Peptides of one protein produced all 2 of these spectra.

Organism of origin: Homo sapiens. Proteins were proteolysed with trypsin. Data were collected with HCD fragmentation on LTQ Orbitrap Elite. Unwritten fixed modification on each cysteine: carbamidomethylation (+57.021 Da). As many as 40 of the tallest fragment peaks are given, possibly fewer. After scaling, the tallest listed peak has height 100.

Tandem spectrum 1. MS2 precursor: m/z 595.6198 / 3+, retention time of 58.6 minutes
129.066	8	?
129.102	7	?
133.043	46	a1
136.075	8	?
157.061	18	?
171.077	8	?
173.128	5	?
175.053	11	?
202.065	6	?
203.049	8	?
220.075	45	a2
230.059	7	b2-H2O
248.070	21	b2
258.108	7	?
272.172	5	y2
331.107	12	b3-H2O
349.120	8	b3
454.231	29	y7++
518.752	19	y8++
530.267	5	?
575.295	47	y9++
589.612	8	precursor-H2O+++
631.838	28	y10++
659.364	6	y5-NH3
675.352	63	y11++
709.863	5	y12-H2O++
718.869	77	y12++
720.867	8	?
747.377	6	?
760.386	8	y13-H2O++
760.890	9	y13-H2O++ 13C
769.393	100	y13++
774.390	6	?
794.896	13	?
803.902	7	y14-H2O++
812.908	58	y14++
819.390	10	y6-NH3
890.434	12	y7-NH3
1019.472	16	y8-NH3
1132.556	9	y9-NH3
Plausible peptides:
* CSTSSLLEACTFRRP (prob. 0.99)

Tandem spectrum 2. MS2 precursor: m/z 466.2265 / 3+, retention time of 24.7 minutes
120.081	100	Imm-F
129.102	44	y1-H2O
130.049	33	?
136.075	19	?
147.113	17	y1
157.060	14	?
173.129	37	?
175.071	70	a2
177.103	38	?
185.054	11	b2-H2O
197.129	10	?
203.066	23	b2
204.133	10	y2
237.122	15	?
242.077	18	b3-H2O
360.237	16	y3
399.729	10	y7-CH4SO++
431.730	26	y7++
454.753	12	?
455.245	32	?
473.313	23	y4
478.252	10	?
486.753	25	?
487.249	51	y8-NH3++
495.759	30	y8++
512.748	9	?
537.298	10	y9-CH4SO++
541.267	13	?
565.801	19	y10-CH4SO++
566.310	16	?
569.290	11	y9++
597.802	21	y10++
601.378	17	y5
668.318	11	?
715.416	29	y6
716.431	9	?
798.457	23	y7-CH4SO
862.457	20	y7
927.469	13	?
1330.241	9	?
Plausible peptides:
* DSGFQM[Oxidation]NQLRGK (prob. 0.99)

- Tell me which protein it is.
  Serotransferrin (TF, P02787).

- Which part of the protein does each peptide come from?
  DSGFQMNQLRGK (123-134), CSTSSLLEACTFRRP (684-698).

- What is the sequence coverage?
  Coverage 4% (27/698 residues).